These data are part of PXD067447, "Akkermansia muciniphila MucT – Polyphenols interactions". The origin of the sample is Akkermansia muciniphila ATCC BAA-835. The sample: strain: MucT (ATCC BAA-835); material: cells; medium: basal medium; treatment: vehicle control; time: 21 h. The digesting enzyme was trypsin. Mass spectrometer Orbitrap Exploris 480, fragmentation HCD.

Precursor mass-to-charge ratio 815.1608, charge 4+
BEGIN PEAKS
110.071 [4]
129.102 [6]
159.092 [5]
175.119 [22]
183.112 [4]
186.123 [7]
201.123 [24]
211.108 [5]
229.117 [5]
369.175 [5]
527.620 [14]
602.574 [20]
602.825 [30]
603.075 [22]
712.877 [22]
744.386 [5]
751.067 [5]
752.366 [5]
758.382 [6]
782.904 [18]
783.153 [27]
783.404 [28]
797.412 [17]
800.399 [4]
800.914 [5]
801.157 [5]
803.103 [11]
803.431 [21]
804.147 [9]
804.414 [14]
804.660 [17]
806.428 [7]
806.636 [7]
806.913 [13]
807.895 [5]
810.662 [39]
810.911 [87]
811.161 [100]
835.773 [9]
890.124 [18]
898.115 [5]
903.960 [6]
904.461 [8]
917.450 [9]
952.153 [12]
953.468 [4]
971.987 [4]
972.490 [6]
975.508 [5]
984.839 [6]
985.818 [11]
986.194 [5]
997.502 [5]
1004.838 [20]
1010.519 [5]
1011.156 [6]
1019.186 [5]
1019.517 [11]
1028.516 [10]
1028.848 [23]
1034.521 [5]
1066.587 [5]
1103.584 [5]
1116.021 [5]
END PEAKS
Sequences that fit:
1. EVGTWYDRIQSVNERPPQPPRGELFMR (confidence 90%)
Chemical formula: C144H221N43O42S | Theoretical neutral mass: 3256.6200 Da | Mass error: -1.8 ppm | Matched intensity: 60% | Taxon: Akkermansia muciniphila | Order not shown by the fragments: G3-D7, I9-E14, P16-R21, G22-E23, L24-F25
Explained peaks:
* 811.161 = prec-NH3^4+i
* 810.911 = prec-NH3^4
* 810.662 = prec-H2O^4
* 783.404 = y26^4+2i
* 783.153 = y26^4+i
* 201.123 = a2
* 1028.848 = b26^3+i
* 712.877 = y12^2
* 175.119 = y1
* 803.431 = y20^3+i
* 782.904 = y26^4
* 527.620 = y13^3
* 803.103 = y20^3
* 1028.516 = b26^3
* 917.450 = b15^2
* 904.461 = y15-NH3^2+i
* 903.960 = y15-NH3^2
* 984.839 = b25^3
* 369.175 = b4-H2O
* 159.092 = W immonium
* 1010.519 = y25^3
* 898.115 = b23^3
* 229.117 = b2
* 752.366 = y6
* 211.108 = b2-H2O
* 751.067 = y19^3